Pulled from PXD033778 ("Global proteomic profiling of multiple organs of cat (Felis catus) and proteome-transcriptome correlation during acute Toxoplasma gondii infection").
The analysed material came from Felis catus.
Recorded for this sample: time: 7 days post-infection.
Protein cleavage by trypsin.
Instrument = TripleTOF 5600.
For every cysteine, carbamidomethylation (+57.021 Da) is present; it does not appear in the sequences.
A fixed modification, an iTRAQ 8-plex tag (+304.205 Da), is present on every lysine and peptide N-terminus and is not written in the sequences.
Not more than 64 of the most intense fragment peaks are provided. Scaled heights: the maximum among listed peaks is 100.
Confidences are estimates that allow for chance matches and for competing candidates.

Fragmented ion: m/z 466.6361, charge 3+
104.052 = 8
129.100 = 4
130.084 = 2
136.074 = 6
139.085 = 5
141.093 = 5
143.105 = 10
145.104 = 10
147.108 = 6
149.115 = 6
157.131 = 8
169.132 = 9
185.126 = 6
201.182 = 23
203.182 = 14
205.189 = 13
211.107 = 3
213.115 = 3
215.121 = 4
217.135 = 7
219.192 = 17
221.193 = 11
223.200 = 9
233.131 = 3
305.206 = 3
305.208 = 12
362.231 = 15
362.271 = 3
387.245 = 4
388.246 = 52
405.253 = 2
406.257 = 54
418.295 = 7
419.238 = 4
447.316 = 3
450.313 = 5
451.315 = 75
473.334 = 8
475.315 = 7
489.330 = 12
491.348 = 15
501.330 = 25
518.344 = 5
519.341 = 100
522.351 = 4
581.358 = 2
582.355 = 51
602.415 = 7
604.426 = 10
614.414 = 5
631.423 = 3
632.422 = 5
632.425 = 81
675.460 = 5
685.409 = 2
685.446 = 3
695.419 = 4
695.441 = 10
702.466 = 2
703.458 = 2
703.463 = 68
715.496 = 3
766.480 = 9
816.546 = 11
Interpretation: TILALMK, 0.99
PTMs: only the fixed ones
Molecular formula: C50[13C]14H116N14[15N]2O15S
Error: -5.2 ppm
Intensity explained: 62%
Backbone bonds with an ion: 6 of 6
Protein match: Annexin (ANXA11, A0ABI7Z3U0)
Observed mass: 1396.886 Da
Order not fixed by the main ion series: none
Ion assignments: 104.052 -> M immonium; 157.131 -> int LA-CO; 185.126 -> int LA; 305.208 -> tag ion; 406.257 -> b1; 451.315 -> y1; 491.348 -> a2; 501.330 -> b2-H2O; 519.341 -> b2; 582.355 -> y2; 604.426 -> a3; 614.414 -> b3-H2O; 632.425 -> b3; 685.446 -> b4-H2O; 695.441 -> y3; 703.463 -> b4; 766.480 -> y4; 816.546 -> b5